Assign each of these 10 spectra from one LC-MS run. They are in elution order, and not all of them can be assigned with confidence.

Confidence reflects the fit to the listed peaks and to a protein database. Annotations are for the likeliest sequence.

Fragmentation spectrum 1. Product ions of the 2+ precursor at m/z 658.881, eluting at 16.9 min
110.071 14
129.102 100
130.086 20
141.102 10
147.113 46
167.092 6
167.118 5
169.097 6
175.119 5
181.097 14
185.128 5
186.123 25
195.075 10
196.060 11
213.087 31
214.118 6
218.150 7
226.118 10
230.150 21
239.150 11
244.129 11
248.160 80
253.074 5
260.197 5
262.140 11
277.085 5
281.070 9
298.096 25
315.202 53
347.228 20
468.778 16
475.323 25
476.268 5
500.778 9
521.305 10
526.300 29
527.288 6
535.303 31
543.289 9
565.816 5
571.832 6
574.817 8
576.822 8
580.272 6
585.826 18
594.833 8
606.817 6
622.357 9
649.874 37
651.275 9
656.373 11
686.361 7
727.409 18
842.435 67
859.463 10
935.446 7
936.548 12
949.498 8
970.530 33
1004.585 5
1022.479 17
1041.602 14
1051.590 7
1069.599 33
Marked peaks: 147.113 (y1 +K), 248.160 (y2 +T), 347.228 (y3 +V), 475.323 (y4 +K), 543.289 (b4), 656.373 (b5 +L), 727.409 (b6 +A), 842.435 (b7 +D), 970.530 (b8 +K), 1069.599 (b9 +V), 535.303 (b9²⁺), 585.826 (b10²⁺ +T), 130.086 (y1-NH3), 230.150 (y2-H2O), 571.832 (y10-H2O²⁺), 1051.590 (b9-H2O), 526.300 (b9-H2O²⁺), 576.822 (b10-H2O²⁺), 129.102 (a1), 1041.602 (a9), 649.874 (precursor-H2O²⁺), 185.128 (internal-LA), 244.129 (internal-DK)
Candidate: [Carbamidomethyl]-VRTELADKVTK (40%) / VRTE[Carbamidomethyl]LADKVTK (20%)
Same sequence; the site is what is uncertain.
Observed mass: 1315.747 Da

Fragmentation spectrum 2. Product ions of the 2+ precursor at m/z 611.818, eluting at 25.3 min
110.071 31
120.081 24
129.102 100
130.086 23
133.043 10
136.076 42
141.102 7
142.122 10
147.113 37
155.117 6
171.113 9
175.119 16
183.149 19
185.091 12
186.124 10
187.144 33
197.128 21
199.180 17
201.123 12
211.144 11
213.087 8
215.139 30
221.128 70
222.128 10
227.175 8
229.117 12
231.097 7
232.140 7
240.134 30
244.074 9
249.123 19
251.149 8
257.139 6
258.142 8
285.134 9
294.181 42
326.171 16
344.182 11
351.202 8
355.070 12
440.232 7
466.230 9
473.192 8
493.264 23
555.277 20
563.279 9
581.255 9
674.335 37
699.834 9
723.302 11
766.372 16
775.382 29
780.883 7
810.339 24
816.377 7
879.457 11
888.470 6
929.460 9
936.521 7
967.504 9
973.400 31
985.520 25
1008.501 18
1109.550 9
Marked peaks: 147.113 (y1 +K), 294.181 (y2 +F), 466.230 (y4 +GD), 581.255 (y5 +D), 766.372 (y6 +K[Carbamidomethyl]), 879.457 (y7 +I), 440.232 (y7²⁺), 1008.501 (y8 +E), 1109.550 (y9 +T), 555.277 (y9²⁺), 215.139 (b2 +IT), 344.182 (b3 +E), 929.460 (b8), 129.102 (y1-H2O), 130.086 (y1-NH3), 197.128 (b2-H2O), 326.171 (b3-H2O), 187.144 (a2), 120.081 (immonium F)
Candidate: ITEIK[Carbamidomethyl]DGDFK (75%)
Observed mass: 1221.621 Da

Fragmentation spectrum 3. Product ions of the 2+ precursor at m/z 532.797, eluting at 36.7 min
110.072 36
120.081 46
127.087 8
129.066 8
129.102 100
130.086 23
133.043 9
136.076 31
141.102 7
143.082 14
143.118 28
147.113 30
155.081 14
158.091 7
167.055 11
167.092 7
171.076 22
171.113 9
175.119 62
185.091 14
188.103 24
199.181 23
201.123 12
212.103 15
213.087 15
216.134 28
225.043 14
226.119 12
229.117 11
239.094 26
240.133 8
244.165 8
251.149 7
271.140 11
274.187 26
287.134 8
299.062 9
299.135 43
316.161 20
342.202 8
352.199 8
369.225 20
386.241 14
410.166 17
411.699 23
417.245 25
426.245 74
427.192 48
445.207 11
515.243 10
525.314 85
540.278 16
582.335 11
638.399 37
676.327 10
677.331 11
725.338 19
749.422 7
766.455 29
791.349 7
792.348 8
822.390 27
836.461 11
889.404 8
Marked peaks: 175.119 (y1 +R), 369.225 (y3 +PP), 426.245 (y4 +G), 525.314 (y5 +V), 638.399 (y6 +I), 766.455 (y7 +Q), 171.076 (b2 +[Delta:H(2)C(2)]-SG), 299.135 (b3 +Q), 427.192 (b4 +Q), 540.278 (b5 +I), 158.091 (y1-NH3), 352.199 (y3-NH3), 410.166 (b4-NH3), 143.082 (a2), 271.140 (a3)
Candidate: [Delta:H(2)C(2)]-SGQQIVGPPR (85%)
PTMs: an acetaldehyde adduct on the N-terminus
Backbone bonds with an ion: 7 of 9
Observed mass: 1063.579 Da

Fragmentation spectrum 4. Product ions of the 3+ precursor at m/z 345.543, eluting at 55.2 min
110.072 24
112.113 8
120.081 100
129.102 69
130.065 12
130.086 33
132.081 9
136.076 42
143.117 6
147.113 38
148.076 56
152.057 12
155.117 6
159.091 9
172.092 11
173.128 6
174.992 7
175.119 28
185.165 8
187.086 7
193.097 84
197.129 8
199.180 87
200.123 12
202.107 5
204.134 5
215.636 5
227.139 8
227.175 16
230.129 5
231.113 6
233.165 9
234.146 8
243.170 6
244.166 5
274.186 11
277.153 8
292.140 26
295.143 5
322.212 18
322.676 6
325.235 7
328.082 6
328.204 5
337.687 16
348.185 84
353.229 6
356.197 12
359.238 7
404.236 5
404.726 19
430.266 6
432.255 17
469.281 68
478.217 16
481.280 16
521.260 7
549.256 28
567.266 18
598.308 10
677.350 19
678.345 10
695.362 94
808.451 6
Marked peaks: 147.113 (y1 +K), 598.308 (y4 +H[Carbamidomethyl]WA), 695.362 (y5 +P), 348.185 (y5²⁺), 808.451 (y6 +L), 404.726 (y6²⁺), 227.175 (b2 +LL), 129.102 (y1-H2O), 130.086 (y1-NH3), 199.180 (a2), 478.217 (internal-PH[Carbamidomethyl]W), 549.256 (internal-PH[Carbamidomethyl]WA), 110.072 (immonium H), 159.091 (immonium W)
Candidate: LLLPH[Carbamidomethyl]WAK (75%)
Observed mass: 1033.607 Da

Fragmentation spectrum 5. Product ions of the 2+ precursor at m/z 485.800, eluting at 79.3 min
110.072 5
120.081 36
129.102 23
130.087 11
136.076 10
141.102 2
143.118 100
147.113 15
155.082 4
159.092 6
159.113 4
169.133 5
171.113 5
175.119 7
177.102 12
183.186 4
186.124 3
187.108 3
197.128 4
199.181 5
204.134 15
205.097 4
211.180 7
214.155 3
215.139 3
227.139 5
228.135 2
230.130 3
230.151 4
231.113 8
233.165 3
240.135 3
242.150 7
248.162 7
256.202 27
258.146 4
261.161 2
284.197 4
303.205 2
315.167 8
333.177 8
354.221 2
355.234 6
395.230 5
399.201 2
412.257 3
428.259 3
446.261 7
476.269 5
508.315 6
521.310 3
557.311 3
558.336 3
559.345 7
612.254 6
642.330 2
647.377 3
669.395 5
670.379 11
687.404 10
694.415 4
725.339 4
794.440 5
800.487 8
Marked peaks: 147.113 (y1 +K), 204.134 (y2 +G), 333.177 (y3 +E), 446.261 (y4 +I), 559.345 (y5 +L), 687.404 (y6 +Q), 800.487 (y7 +I), 171.113 (b1 +[Carbamidomethyl]-I), 284.197 (b2 +I), 412.257 (b3 +Q), 129.102 (y1-H2O), 130.087 (y1-NH3), 186.124 (y2-H2O), 187.108 (y2-NH3), 315.167 (y3-H2O), 669.395 (y6-H2O), 670.379 (y6-NH3), 395.230 (b3-NH3), 508.315 (b4-NH3), 143.118 (a1), 256.202 (a2), 214.155 (internal-IQ-CO), 242.150 (internal-IQ), 355.234 (internal-IQL)
Candidate: [Carbamidomethyl]-IIQLIEGK (85%)
PTMs: carbamidomethylation on the N-terminus
Molecular formula: C44H79N11O13
Backbone bonds with an ion: 7 of 7
Observed mass: 969.585 Da

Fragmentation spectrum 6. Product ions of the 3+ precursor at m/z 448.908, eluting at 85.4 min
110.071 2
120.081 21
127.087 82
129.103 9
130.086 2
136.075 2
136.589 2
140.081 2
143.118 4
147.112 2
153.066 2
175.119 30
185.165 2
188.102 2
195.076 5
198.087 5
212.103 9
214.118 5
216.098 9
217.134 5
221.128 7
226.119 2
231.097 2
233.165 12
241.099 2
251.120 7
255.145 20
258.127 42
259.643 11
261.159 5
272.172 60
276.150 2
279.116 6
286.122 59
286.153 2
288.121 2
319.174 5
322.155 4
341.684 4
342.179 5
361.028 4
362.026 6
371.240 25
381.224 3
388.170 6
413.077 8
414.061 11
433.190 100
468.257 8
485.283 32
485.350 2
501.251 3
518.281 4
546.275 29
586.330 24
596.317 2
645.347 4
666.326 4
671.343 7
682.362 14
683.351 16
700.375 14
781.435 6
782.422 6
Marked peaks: 175.119 (y1 +R), 272.172 (y2 +P), 136.589 (y2²⁺), 371.240 (y3 +V), 485.283 (y4 +N), 586.330 (y5 +T), 700.375 (y6 +N), 286.122 (b2 +[Carbamidomethyl]-PM), 433.190 (b3 +F), 546.275 (b4 +I), 645.347 (b5 +V), 255.145 (y2-NH3), 468.257 (y4-NH3), 682.362 (y6-H2O), 683.351 (y6-NH3), 341.684 (y6-H2O²⁺), 342.179 (y6-NH3²⁺), 781.435 (y7-H2O), 782.422 (y7-NH3), 127.087 (a1), 258.127 (a2), 518.281 (a4), 188.102 (internal-NT-CO), 198.087 (internal-NT-H2O), 214.118 (internal-VN), 216.098 (internal-NT), 233.165 (internal-FI-CO), 251.120 (internal-MF-CO), 261.159 (internal-FI), 279.116 (internal-MF), 120.081 (immonium F)
Candidate: [Carbamidomethyl]-PMFIVNTNVPR (70%)
Observed mass: 1343.702 Da

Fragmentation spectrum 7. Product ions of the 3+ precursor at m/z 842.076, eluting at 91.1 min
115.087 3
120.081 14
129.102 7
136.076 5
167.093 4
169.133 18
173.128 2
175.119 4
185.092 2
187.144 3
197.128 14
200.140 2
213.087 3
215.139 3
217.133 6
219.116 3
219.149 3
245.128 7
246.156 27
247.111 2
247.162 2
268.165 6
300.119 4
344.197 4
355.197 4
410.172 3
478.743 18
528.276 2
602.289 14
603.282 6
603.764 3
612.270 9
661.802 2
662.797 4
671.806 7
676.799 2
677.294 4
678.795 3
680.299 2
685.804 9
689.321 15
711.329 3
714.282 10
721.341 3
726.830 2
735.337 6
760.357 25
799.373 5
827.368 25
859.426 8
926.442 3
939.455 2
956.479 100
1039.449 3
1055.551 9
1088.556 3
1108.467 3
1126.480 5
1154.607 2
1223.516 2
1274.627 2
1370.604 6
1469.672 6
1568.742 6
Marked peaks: 175.119 (y1 +R), 246.156 (y2 +A), 602.289 (y6), 689.321 (y7 +S), 760.357 (y8 +A), 859.426 (y9 +V), 956.479 (y10 +P), 478.743 (y10²⁺), 1055.551 (y11 +V), 528.276 (y11²⁺), 1154.607 (y12 +V), 714.282 (b5), 827.368 (b6 +I), 1039.449 (b8 +PD), 1126.480 (b9 +S), 612.270 (b10²⁺ +P), 1370.604 (b11 +F), 685.804 (b11²⁺), 1469.672 (b12 +V), 735.337 (b12²⁺), 1568.742 (b13 +V), 939.455 (y10-NH3), 1108.467 (b9-H2O), 676.799 (b11-H2O²⁺), 677.294 (b11-NH3²⁺), 726.830 (b12-NH3²⁺), 799.373 (a6), 169.133 (internal-VP-CO), 185.092 (internal-SP), 197.128 (internal-VP), 213.087 (internal-PD), 217.133 (internal-PF-CO), 245.128 (internal-PF), 268.165 (internal-PVA), 300.119 (internal-PDS), 344.197 (internal-PFV), 355.197 (internal-PVAS), 120.081 (immonium F)
Candidate: FNEEH[Carbamidomethyl]IPDSPFVVPVASPSGDAR (40%) / [Carbamidomethyl]-FNEEHIPDSPFVVPVASPSGDAR (25%)
Same sequence; the site is what is uncertain.
Observed mass: 2523.206 Da

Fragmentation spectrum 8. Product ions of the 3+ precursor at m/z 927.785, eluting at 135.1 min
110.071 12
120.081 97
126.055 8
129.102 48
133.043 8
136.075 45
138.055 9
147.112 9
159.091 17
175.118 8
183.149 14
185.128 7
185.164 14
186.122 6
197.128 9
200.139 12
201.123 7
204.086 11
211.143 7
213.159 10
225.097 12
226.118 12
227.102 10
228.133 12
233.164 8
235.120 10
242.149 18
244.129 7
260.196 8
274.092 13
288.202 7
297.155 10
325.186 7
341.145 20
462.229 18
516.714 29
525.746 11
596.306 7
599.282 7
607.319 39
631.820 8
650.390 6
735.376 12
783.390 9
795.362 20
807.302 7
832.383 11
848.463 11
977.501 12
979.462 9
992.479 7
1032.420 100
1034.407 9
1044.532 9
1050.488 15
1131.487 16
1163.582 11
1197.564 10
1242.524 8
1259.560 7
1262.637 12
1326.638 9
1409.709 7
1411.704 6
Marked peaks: 462.229 (y4), 807.302 (y7 +DDD), 1032.420 (y9 +PQ), 516.714 (y9²⁺), 1131.487 (y10 +V), 213.159 (b2 +VL), 1044.532 (b10), 1262.637 (b12 +FA), 1409.709 (b13 +F), 1242.524 (y11-NH3), 185.164 (a2), 297.155 (internal-PAQ), 325.186 (internal-QVP), 341.145 (internal-PQD), 120.081 (immonium F), 136.075 (immonium Y)
Candidate: VLPAQATEYAFAFIQVPQDDDARTD (90%)
PTMs: none
Molecular formula: C124H185N31O42
Backbone bonds with an ion: 8 of 24
Observed mass: 2780.333 Da

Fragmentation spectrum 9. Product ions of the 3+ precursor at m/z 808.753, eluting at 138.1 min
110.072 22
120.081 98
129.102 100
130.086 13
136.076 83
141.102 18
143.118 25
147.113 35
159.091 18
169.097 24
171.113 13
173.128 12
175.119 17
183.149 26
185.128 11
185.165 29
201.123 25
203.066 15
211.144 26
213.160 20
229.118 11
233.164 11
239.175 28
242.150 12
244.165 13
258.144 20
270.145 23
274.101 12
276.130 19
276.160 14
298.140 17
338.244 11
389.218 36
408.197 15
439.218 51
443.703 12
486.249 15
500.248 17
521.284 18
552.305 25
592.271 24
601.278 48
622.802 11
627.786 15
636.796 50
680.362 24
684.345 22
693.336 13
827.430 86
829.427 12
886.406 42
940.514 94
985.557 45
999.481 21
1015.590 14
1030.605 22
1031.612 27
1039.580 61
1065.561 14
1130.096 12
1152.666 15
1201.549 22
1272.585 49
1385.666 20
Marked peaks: 147.113 (y1 +K), 439.218 (y3 +YE), 552.305 (y4 +L), 680.362 (y5 +Q), 827.430 (y6 +F), 940.514 (y7 +I), 1039.580 (y8 +V), 1152.666 (y9 +L), 408.197 (b3 +VNH[Carbamidomethyl]), 521.284 (b4 +L), 684.345 (b5 +Y), 886.406 (b7 +SD), 443.703 (b7²⁺), 999.481 (b8 +L), 500.248 (b8²⁺), 1201.549 (b10 +SD), 601.278 (b10²⁺), 1272.585 (b11 +A), 636.796 (b11²⁺), 1385.666 (b12 +L), 693.336 (b12²⁺), 129.102 (y1-H2O), 130.086 (y1-NH3), 258.144 (y2-H2O), 592.271 (b10-H2O²⁺), 627.786 (b11-H2O²⁺), 173.128 (internal-LS-CO), 185.128 (internal-AL), 185.165 (internal-LV-CO), 201.123 (internal-LS), 203.066 (internal-SD), 213.160 (internal-LV), 229.118 (internal-DL), 242.150 (internal-QL), 274.101 (internal-SDA), 389.218 (internal-IFQ), 110.072 (immonium H), 120.081 (immonium F), 136.076 (immonium Y)
Candidate: VNH[Carbamidomethyl]LYSDLSDALVIFQLYEK (65%)
Observed mass: 2423.237 Da

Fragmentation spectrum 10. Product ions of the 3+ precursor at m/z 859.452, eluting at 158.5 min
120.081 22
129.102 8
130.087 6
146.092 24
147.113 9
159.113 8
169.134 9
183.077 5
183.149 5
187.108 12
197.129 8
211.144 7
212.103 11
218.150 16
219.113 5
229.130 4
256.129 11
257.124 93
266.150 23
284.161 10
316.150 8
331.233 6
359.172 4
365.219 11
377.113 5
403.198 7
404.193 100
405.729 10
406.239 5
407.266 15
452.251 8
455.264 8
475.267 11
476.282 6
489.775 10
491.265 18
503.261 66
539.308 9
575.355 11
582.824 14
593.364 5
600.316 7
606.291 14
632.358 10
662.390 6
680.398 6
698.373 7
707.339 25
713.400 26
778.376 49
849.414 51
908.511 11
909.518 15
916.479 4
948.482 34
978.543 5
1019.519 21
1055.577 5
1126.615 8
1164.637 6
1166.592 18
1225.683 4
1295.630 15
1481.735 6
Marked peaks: 147.113 (y1 +K), 218.150 (y2 +A), 331.233 (y3 +I), 491.265 (y4 +C[Carbamidomethyl]), 606.291 (y5 +D), 707.339 (y6 +T), 778.376 (y7 +A), 849.414 (y8 +A), 948.482 (y9 +V), 1019.519 (y10 +A), 1166.592 (y11 +F), 1295.630 (y12 +E), 1481.735 (y14 +SV), 257.124 (b2 +[Carbamidomethyl]-AQ), 404.193 (b3 +F), 503.261 (b4 +V), 600.316 (b5 +P), 713.400 (b6 +L), 909.518 (b8 +PV), 129.102 (y1-H2O), 130.087 (y1-NH3), 978.543 (b9-H2O), 1164.637 (b11-H2O), 229.130 (a2), 475.267 (a4), 159.113 (internal-VS-CO), 169.134 (internal-VP-CO), 183.149 (internal-PL-CO), 187.108 (internal-VS), 197.129 (internal-VP), 211.144 (internal-PL), 219.113 (internal-FA), 266.150 (internal-PVS-H2O), 284.161 (internal-PVS), 316.150 (internal-SVE), 377.113 (internal-TDC[Carbamidomethyl]), 407.266 (internal-VPLP), 593.364 (internal-PLPVSV), 120.081 (immonium F)
Candidate: [Carbamidomethyl]-AQFVPLPVSVSVEFAVAATDC[Carbamidomethyl]IAK (75%)
Observed mass: 2575.334 Da

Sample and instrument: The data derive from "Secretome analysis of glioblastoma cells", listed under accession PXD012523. Species: Homo sapiens. Protease used: trypsin. Which instrument and fragmentation? Q Exactive and HCD.